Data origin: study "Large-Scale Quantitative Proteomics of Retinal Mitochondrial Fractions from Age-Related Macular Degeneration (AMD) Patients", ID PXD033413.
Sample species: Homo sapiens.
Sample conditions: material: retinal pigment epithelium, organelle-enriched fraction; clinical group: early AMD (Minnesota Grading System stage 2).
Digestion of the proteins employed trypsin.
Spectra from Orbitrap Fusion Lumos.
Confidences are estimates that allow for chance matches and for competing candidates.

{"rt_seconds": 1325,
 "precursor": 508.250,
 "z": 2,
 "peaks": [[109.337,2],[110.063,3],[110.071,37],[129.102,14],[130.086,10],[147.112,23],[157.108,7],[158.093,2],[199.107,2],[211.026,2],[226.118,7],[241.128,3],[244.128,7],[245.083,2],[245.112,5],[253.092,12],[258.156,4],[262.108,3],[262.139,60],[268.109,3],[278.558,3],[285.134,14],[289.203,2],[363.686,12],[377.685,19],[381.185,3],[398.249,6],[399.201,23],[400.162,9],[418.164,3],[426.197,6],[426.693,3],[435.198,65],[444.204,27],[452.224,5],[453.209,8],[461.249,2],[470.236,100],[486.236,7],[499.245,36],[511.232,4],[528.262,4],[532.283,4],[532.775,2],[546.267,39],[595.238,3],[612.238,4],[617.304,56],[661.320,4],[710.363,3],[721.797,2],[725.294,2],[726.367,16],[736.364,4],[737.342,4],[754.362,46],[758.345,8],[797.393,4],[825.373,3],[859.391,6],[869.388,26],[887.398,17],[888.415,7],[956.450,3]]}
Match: RTPDFHDK
Match confidence: very strong, 99%
Molecular formula: C44H66N14O14
Backbone bonds with an ion: 6 of 7
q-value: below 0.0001
Protein: Cytochrome c oxidase subunit 7B, mitochondrial (COX7B, P24311)
Residues: 29-36
Taxon: Homo sapiens
Measured neutral mass: 1014.485 Da
Stretches of unproven order: P3-D4
Fragment ions:
- y(1) +K, 147.112
- y(2) +D, 262.139
- y(3) +H, 399.201
- y(4) +F, 546.267
- y(6) +PD, 758.345
- y(7) +T, 859.391
- b(2) +RT, 258.156
- b(4) +PD, 470.236
- b(5) +F, 617.304
- b(6) +H, 754.362
- b(6)^2+, 377.685
- b(7) +D, 869.388
- b(7)^2+, 435.198
- y(1)-H2O, 129.102
- y(1)-NH3, 130.086
- y(2)-H2O, 244.128
- y(2)-NH3, 245.112
- y(3)-H2O, 381.185
- b(2)-NH3, 241.128
- b(4)-H2O, 452.224
- b(4)-NH3, 453.209
- b(6)-NH3, 737.342
- b(7)-H2O^2+, 426.197
- a(6), 726.367
- parent-H2O^2+, 499.245
- TP internal, 199.107
- HD internal, 253.092
- FH internal, 285.134
- DFH internal, 400.162
- PDFHD internal, 612.238
- Imm-H, 110.071